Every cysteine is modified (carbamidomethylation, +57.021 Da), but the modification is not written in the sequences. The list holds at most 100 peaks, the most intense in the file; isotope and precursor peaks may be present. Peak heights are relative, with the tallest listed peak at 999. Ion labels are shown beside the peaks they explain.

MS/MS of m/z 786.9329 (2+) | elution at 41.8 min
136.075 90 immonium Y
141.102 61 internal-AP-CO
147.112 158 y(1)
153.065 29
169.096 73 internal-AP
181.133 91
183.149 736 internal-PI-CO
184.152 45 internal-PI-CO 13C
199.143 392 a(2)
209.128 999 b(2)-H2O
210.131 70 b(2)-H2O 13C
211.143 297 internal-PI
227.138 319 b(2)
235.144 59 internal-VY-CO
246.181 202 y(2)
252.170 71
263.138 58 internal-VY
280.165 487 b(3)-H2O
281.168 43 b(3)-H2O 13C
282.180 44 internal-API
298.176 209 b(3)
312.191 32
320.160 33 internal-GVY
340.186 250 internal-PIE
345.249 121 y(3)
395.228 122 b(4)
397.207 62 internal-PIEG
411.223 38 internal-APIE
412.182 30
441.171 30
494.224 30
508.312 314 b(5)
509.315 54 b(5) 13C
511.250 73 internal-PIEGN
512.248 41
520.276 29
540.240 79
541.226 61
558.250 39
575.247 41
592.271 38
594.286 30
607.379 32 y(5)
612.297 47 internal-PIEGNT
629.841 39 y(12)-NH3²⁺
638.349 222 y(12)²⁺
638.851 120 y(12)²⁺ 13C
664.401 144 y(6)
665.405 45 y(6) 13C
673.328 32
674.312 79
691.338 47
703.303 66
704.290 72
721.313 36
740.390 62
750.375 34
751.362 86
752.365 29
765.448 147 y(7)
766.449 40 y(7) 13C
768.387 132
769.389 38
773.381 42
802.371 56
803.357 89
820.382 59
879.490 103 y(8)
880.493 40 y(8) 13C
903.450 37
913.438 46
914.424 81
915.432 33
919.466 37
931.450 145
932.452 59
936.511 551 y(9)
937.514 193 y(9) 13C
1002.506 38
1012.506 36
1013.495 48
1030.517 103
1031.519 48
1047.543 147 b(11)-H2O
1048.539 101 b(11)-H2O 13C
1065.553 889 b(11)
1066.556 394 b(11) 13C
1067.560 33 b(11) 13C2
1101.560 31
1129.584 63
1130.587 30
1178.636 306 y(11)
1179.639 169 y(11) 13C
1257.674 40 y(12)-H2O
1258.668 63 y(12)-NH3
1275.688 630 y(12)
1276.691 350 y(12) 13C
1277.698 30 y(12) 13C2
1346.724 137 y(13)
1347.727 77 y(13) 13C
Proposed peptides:
#1 [+26.0157]-LSAPIEGNTGVYVVK, probability 90%
Calculated monoisotopic mass: 1571.8559 Da
Share of listed intensity explained: 81%
Cleavages seen: 13 of 14
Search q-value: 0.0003
Source protein: Periplasmic chaperone PpiD (Fjoh_1415, A5FK18)
Protein's organism: Flavobacterium johnsoniae
Measured neutral mass: 1571.851 Da
Order not shown by the fragments: L1-S2

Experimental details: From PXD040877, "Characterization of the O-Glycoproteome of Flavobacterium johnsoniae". The specimen is from Flavobacterium johnsoniae UW101. The sample: strain: UW101; extract: SDS-PAGE gel bands, trypsin digest. Proteins were cut into peptides with trypsin. What were the spectra measured on? Orbitrap Fusion Lumos.